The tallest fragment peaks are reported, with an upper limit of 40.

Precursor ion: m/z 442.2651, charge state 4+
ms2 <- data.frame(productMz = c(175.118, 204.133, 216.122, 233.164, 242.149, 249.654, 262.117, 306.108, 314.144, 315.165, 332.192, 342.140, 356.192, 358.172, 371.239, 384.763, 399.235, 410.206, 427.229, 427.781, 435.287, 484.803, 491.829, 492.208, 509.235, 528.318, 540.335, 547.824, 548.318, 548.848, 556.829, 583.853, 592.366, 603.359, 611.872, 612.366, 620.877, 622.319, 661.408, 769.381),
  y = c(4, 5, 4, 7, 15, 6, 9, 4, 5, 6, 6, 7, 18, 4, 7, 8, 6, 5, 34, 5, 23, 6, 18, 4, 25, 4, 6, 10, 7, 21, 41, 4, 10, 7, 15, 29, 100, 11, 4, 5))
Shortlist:
1. IQNAVGSNLTVRPLRK (99%)
Calculated mass: 1765.0323 Da | Precursor error: -0.5 ppm | Backbone bonds with an ion: 9 of 15 | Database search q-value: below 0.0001 | Observed mass: 1765.031 Da | Order not shown by the fragments: I1-Q2, V11-K16
Annotated peaks: [(242.149, "b2"), (314.144, "QNA internal"), (315.165, "SNL internal"), (356.192, "b3"), (358.172, "VGSN internal"), (384.763, "y6^2"), (399.235, "a4"), (410.206, "b4-NH3"), (427.229, "b4"), (435.287, "y7^2"), (491.829, "y8^2"), (540.335, "y9-NH3^2"), (548.848, "y9^2"), (583.853, "y10-NH3^2"), (592.366, "y10^2"), (611.872, "y11-H2O^2"), (612.366, "y11-NH3^2"), (620.877, "y11^2"), (661.408, "y12-H2O^2")]

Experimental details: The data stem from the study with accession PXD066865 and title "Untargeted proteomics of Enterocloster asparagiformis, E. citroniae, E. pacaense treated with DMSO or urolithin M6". Conditions of this sample: material: cell lysate; treatment: vehicle (DMSO); time: 4 h. The enzyme used for digestion was trypsin. The instrument used was Orbitrap Fusion.